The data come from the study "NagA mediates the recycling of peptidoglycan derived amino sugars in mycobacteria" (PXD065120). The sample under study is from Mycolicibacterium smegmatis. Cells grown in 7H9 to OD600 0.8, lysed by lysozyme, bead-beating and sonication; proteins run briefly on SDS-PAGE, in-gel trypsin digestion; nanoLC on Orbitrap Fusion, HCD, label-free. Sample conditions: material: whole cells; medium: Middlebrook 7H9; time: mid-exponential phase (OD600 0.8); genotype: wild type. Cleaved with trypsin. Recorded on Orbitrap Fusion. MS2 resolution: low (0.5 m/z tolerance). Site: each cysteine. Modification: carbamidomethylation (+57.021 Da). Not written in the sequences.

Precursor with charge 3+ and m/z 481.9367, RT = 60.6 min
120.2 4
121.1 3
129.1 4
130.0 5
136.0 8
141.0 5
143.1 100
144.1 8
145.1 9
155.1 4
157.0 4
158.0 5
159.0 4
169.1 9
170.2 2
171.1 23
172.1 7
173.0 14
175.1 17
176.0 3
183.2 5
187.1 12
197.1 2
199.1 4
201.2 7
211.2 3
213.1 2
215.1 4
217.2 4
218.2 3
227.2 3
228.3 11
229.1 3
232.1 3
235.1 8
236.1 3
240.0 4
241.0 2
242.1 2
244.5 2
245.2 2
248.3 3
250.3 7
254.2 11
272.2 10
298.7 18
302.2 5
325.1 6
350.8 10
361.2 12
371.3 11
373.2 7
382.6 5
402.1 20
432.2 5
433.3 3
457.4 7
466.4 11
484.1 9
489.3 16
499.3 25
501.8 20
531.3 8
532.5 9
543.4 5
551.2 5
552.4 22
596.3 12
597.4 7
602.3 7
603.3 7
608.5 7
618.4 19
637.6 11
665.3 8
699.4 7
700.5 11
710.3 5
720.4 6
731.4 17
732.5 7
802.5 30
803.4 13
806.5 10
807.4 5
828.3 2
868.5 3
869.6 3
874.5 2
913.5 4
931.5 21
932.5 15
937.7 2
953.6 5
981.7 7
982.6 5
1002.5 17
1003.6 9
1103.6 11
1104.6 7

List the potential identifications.
AVGLTAEALEKWR - confident

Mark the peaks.
y1 +R 175.1
y2 +W 361.2
y3 +K 489.3
y4 +E 618.4
y5 +L 731.4
y6 +A 802.5
y6 2+ 402.1
y7 +E 931.5
y7 2+ 466.4
y8 +A 1002.5
y8 2+ 501.8
y9 +T 1103.6
y9 2+ 552.4
y11 2+ +GL 637.6
b2 +AV 171.1
b3 +G 228.3
a2 143.1
y5 13C 732.5
y6 13C 803.4
y7 13C 932.5
y8 13C 1003.6
y9 13C 1104.6